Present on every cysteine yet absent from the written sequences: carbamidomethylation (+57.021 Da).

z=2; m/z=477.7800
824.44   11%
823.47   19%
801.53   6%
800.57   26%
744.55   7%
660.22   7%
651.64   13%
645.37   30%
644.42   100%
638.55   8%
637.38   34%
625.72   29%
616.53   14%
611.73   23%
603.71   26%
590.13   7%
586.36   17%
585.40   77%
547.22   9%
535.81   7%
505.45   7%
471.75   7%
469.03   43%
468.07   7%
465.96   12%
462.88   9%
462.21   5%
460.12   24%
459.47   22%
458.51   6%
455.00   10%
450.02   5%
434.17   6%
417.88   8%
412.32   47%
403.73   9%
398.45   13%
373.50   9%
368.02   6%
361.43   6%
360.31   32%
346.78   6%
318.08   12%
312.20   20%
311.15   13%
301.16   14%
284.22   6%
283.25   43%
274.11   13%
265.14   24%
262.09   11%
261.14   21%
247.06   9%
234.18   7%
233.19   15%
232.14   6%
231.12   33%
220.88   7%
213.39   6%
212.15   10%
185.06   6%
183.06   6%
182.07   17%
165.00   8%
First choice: GPGVGRIWL
Reliability: 0.99
Next best: -
Modified residues: none | Explained intensity: 34% | Bond coverage: 6 of 8 | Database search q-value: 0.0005 | Measured neutral mass: 953.545 Da
Peak labels: b(3) 212.15; b(4) 311.15; y(2) 318.08; b(5) 368.02; b(8)²⁺ 412.32; parent-H2O²⁺ 469.03; b(7) 637.38; b(7) isotope 638.55; y(5) 644.42; y(5) isotope 645.37; y(7) 800.57; y(7) isotope 801.53; b(8) 823.47; b(8) isotope 824.44

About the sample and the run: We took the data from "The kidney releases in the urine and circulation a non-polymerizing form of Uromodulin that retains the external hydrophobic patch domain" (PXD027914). The biological source of the sample is Homo sapiens. The sample: method: Orbitrap Fusion Lumos, chymotrypsin digest, CID. Proteins were digested with chymotrypsin. Fragmentation technique: CID. Fragment tolerance: 0.5 m/z.